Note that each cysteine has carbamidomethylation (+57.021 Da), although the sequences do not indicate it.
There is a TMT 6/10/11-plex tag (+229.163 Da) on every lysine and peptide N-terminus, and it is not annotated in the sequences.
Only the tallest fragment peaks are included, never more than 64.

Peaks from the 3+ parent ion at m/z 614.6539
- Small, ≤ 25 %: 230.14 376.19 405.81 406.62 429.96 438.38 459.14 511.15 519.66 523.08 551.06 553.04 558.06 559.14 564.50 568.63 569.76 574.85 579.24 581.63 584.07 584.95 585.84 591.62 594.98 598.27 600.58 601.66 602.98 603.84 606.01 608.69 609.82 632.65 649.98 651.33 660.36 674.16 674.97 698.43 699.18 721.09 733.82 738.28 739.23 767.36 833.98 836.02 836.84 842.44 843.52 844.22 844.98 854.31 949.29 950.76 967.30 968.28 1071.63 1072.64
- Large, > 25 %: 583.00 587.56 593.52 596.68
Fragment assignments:
y1+: 376.19
y5++: 438.38
y2+: 523.08
b8++: 553.04
y8++: 581.63
b9++: 596.68
y3+: 651.33
b10++: 660.36
y4+: 738.28
y4+ 13C: 739.23
b7-H2O+: 949.29
b7+: 967.30
b7+ 13C: 968.28
Hits:
1) SEYASSIHSQM(ox)K | 0.99
Formula: C73[13C]8H130N18[15N]2O26S
Error: +0.2 ppm
Matched intensity: 24%
From protein: Protein YOP1 (YOP1, Q12402)
Position in protein: 2-13
Protein's organism: Saccharomyces cerevisiae
Precursor neutral mass: 1840.940 Da
Stretches of unproven order: S1-A4, S5-I7

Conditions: Sample source (organism): Saccharomyces cerevisiae. Conditions of this sample: run type: fraction series; method: TMT 2-plex, multinotch SPS-MS3, Orbitrap Fusion; fraction: fraction 17. Fragments were measured at unit resolution, so match them within 0.5 m/z.